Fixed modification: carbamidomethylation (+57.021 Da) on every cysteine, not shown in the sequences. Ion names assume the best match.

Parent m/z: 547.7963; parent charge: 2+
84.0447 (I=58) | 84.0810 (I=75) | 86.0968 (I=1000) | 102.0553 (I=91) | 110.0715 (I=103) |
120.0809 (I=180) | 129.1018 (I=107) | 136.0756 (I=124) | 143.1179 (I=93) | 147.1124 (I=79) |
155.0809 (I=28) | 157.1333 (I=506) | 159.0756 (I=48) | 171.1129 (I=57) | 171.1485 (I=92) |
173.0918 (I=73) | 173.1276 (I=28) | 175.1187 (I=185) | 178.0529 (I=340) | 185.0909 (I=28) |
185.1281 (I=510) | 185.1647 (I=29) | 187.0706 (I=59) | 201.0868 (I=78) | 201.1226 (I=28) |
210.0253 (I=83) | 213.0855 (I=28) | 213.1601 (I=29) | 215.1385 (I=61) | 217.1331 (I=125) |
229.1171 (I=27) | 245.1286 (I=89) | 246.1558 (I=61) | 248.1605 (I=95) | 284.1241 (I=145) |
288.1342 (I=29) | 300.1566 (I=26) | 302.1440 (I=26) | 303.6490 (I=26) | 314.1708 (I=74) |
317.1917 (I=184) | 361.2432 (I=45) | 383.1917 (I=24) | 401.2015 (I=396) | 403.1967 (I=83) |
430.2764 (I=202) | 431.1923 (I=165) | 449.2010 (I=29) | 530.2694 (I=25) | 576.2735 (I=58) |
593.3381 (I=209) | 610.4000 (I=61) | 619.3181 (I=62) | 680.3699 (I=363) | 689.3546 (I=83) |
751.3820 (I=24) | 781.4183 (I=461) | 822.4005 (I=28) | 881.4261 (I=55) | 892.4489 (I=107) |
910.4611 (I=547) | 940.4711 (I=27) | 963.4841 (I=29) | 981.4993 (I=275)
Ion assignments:
86.0968 Imm-L/I
910.4611 y8
185.1281 b2
157.1333 a2
781.4183 y7
680.3699 y6
981.4993 y9
593.3381 y5
430.2764 y4
175.1187 y1
317.1917 y3
136.0756 Imm-Y
892.4489 y8-H2O
102.0553 Imm-E
201.0868 int AE
314.1708 b3
173.0918 int AE-CO
246.1558 y2
84.0447 Imm-E-H2O
963.4841 y9-H2O
Match: LAETSYLAAR
Conf.: 0.99
Other candidates: -
Elemental formula: C48H79N13O16
Monoisotopic mass: 1093.5768 Da
Explained intensity: 61%
Backbone bonds with an ion: 9 of 9
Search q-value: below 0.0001
From protein: Glucosamine-6-phosphate deaminase (RAM_44060, A0A9R0UDT2)
Observed mass: 1093.578 Da
Order taken from the database: none

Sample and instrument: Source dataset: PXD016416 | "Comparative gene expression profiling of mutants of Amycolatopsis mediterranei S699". The sample comes from Amycolatopsis mediterranei S699. Cleaved with trypsin. Note that the instrument was Q Exactive.